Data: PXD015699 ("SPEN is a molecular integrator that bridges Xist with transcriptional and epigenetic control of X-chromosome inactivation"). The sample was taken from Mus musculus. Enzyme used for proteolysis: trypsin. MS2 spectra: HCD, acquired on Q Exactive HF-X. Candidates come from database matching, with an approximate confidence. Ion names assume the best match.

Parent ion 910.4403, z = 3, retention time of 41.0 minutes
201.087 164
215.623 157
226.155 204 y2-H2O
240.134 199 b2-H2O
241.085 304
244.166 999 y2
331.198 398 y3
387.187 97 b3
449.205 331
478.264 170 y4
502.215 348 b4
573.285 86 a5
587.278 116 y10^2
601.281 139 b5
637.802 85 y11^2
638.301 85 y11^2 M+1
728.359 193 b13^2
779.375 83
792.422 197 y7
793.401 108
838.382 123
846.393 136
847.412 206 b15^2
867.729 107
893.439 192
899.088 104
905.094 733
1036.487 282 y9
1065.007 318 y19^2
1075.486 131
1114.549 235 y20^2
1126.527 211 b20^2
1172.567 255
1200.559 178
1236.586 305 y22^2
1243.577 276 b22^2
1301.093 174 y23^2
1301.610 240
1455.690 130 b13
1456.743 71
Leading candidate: KEEDVGVERGNLETHEDSQVFSPK - 0.99
Theoretical neutral mass: 2728.2940 Da
Precursor error: +1.9 ppm
Explained intensity: 61%
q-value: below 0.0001
Protein's organism: Mus musculus
Precursor neutral mass: 2728.299 Da
Order taken from the database: G6-E13, E16-D17, S18-V20, P23-K24